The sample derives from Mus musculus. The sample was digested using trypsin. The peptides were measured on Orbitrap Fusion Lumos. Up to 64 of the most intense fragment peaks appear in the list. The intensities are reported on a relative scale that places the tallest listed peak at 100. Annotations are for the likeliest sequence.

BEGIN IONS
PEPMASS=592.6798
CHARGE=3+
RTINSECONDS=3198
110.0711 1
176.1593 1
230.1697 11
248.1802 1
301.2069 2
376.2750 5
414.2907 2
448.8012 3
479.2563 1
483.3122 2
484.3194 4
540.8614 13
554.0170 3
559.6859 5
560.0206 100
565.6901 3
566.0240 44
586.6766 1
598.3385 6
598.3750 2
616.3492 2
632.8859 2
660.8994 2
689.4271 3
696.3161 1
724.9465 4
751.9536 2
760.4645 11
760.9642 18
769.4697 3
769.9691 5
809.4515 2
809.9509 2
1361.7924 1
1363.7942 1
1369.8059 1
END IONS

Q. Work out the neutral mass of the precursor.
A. M = (m/z − 1.00728) × 3 = 1775.018 Da.

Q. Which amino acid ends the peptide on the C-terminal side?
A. It is lysine (K).

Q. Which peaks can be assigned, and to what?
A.
cleaved tag: 230.1697
b1: 301.2069
y1: 376.2750
b2: 414.2907
y3(2+): 448.8012
b3-98: 483.3122
y4(2+): 484.3194
y5(2+): 540.8614
parent-98(3+): 560.0206
parent-18(3+): 586.6766
b4-98: 598.3385
y6(2+): 598.3750
y7-98(2+): 632.8859
y8-98(2+): 689.4271
b4: 696.3161

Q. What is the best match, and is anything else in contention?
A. [TMT6plex]-ALS[Phospho]DIAYK[TMT6plex]K[TMT6plex], probability 99%

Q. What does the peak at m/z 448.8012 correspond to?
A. It is y3(2+) at m/z 448.8012: the last 3 residues (YKK), charge 2+.

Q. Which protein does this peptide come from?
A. Nebulin (Neb, A0A571BF58), residues 231 to 239 (shared; other genes: 1).